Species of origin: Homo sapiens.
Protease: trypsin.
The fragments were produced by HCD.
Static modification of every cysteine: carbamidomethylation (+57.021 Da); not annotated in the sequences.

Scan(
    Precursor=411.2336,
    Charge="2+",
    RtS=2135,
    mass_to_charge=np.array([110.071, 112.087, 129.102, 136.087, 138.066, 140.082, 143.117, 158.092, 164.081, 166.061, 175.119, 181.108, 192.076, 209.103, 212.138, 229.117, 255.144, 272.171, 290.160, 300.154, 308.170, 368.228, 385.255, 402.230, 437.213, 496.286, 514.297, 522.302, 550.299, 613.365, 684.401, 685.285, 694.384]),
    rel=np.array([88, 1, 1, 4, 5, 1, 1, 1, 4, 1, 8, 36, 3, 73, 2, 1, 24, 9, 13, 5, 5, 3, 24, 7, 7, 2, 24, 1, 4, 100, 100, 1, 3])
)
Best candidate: HAVELPR
Probability: 99%
Elemental formula: C36H60N12O10 | Calculated monoisotopic mass: 820.4555 Da | Precursor error: -3.5 ppm | Organism: Homo sapiens | Residues whose order the peaks leave open: none
Fragment assignments: 175.119 y1 | 272.171 y2 | 385.255 y3 | 514.297 y4 | 613.365 y5 | 684.401 y6 | 209.103 b2 | 308.170 b3 | 437.213 b4 | 550.299 b5 | 158.092 y1-NH3 | 255.144 y2-NH3 | 368.228 y3-NH3 | 496.286 y4-H2O | 290.160 b3-H2O | 181.108 a2 | 522.302 a5 | 402.230 precursor-H2O++ | 229.117 int(VE) | 300.154 int(AVE) | 110.071 imm H | 112.087 imm R-NH3